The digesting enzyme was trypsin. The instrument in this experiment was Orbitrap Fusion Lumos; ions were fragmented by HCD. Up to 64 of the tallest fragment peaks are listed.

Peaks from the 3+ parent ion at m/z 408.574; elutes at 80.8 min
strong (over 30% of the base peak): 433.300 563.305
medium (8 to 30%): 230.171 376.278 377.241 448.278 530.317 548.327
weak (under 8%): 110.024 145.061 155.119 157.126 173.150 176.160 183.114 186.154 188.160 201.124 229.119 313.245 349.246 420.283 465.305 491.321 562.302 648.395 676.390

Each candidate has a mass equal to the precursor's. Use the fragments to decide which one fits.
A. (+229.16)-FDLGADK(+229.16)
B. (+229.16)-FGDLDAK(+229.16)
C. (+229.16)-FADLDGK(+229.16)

C, namely (+229.16)-FADLDGK(+229.16).

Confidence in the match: confident
Peaks accounted for: DL-CO internal = 201.12, DL internal = 229.12, tag ion = 230.17, a(1)+ = 349.25, y(1)+ = 376.28, b(1)+ = 377.24, a(2)+ = 420.28, y(2)+ = 433.30, b(2)+ = 448.28, y(3)-H2O+ = 530.32, y(3)+ = 548.33, b(3)+ = 563.31, a(4)+ = 648.40, b(4)+ = 676.39